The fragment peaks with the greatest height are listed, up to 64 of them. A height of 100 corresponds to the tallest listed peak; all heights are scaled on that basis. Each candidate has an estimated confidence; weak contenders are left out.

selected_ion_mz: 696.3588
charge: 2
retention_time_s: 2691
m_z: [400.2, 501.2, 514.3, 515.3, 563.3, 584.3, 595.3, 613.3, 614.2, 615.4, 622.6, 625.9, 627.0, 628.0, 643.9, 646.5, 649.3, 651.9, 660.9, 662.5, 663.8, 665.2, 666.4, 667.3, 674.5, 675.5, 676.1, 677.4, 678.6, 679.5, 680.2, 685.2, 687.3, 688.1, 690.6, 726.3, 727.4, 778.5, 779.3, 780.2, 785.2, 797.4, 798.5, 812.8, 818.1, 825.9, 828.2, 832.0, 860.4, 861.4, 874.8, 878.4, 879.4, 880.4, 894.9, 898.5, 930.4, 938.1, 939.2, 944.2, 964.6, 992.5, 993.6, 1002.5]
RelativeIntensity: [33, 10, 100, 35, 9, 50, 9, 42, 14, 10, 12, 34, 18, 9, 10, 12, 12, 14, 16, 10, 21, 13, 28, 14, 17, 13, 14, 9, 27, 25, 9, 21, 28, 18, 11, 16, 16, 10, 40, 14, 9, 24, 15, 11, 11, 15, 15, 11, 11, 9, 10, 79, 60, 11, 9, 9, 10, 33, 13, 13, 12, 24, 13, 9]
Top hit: DFQGFALVNPQR (prob. 99%)
Modifications: none
Formula: C63H94N18O18
Monoisotopic mass: 1390.6993 Da
Precursor mass error: +2.7 ppm
Bonds covered: 5 of 11
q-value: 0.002
Source protein: Basement membrane-specific heparan sulfate proteoglycan core protein (HSPG2, P98160)
Neutral mass: 1390.703 Da
Specificity: one end was not made by the enzyme
Order not fixed by the main ion series: D1-F5, P10-R12
Labelled peaks: 400.2 (y(3) +PQR) | 514.3 (y(4) +N) | 613.3 (y(5) +V) | 726.3 (y(6) +L) | 797.4 (y(7) +A) | 666.4 (b(6)) | 779.3 (b(7) +L) | 878.4 (b(8) +V) | 992.5 (b(9) +N) | 860.4 (b(8)-H2O) | 595.3 (b(5) or y(5)-H2O) | 687.3 (prec-H2O²⁺) | 515.3 (y(4)+i) | 614.2 (y(5)+i) | 667.3 (b(6)+i) | 780.2 (b(7)+i) | 798.5 (y(7)+i) | 993.6 (b(9)+i)

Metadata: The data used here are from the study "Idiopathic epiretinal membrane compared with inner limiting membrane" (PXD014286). The analysed material came from Homo sapiens. Conditions of this sample: material: epiretinal membrane; clinical group: idiopathic epiretinal membrane. Enzyme: trypsin. Spectra were acquired by CID fragmentation; the instrument was Orbitrap Fusion. The fragment scans are low resolution (about ±0.5 m/z).